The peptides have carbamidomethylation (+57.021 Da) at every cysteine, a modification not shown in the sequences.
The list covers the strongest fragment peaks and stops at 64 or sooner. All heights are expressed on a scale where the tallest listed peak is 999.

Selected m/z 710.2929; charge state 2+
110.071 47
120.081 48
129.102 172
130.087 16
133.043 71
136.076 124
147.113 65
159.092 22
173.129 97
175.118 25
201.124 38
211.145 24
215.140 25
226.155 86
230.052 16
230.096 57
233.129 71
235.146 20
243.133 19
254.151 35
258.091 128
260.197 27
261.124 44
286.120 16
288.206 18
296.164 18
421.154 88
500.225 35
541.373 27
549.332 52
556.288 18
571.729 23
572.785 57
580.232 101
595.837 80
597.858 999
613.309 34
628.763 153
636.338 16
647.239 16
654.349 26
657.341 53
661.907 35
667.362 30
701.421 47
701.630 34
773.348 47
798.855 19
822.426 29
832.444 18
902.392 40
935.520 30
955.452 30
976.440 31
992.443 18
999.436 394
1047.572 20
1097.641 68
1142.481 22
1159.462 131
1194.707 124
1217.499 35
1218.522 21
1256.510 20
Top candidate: YPCPECGSFFR - 99%
Modifications: only the fixed ones
Monoisotopic mass: 1418.5747 Da
Explained intensity: 34%
Backbone bonds with an ion: 8 of 10
Precursor neutral mass: 1418.571 Da
What each peak is: 999.436 -> y(8)+ | 628.763 -> y(10)++ | 1159.462 -> y(9)+ | 136.076 -> imm(Y) | 580.232 -> y(9)++ | 421.154 -> b(3)+ | 233.129 -> a(2)+ | 133.043 -> imm(C(cam)) | 120.081 -> imm(F) | 773.348 -> y(6)+ | 261.124 -> b(2)+ | 902.392 -> y(7)+ | 500.225 -> y(8)++ | 613.309 -> y(5)+ | 175.118 -> y(1)+ | 571.729 -> y(9)-NH3++ | 1256.510 -> y(10)+ | 556.288 -> y(4)+ | 647.239 -> b(5)+

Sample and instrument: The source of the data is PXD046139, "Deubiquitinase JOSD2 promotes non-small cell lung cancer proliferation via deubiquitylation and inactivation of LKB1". Sample species: Homo sapiens. Proteolysis: trypsin. MS/MS on Q Exactive Plus, fragmentation by HCD.